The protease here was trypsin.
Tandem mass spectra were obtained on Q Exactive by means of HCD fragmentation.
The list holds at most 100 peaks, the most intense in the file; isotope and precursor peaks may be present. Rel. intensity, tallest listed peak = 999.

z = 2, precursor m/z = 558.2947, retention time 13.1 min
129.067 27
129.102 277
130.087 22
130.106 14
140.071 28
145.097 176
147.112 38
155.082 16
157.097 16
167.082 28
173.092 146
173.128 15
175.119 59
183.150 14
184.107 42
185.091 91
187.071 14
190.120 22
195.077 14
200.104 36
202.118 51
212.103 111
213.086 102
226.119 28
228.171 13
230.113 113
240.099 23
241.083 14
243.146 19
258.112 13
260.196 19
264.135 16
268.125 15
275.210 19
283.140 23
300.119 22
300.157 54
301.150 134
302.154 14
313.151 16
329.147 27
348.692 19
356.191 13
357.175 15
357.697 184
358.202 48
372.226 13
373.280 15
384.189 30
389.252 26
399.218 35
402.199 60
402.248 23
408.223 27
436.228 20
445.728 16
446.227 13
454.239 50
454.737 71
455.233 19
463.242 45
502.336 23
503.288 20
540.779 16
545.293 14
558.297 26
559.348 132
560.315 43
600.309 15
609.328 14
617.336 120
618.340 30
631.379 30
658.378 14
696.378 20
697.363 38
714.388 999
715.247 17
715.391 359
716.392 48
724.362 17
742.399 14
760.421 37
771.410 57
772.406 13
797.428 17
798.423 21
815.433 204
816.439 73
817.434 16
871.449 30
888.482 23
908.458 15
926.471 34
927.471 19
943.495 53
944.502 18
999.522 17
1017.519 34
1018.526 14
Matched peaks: y8 714.388, y8 isotope 715.391, y9 815.433, y8++ 357.697, a2 145.097, b2 173.092, b3 301.150, y7 617.336, int QT 230.113, int PGG 212.103, y9 isotope 816.439, b4 402.199, y1 175.119, y10 943.495, int QT-CO 202.118, y8 2nd isotope 716.392, y8++ isotope 358.202, y10-H2O++ 463.242, y6 560.315, y8-NH3 697.363, int AQ 200.104, y9-H2O++ 399.218, y10-NH3 926.471, y7 isotope 618.340, b4-H2O 384.189, y9++ 408.223, precursor++ 558.297, y4 402.248, b3-H2O 283.140, y5 503.288, y8-H2O 696.378, y8-H2O++ 348.692, y10-NH3 isotope 927.471, y10 isotope 944.502, y9-H2O 797.428, int TPGG 313.151, b2-H2O 155.082, y7-NH3 600.309, b3 isotope 302.154
Proposed sequence: TAQTPGGTGGLR (prob. 99%)
Modifications: none; Molecular formula: C45H78N16O17; Theoretical neutral mass: 1114.5731 Da; Precursor error: +1.6 ppm; Share of listed intensity explained: 65%; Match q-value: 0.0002; Measured neutral mass: 1114.575 Da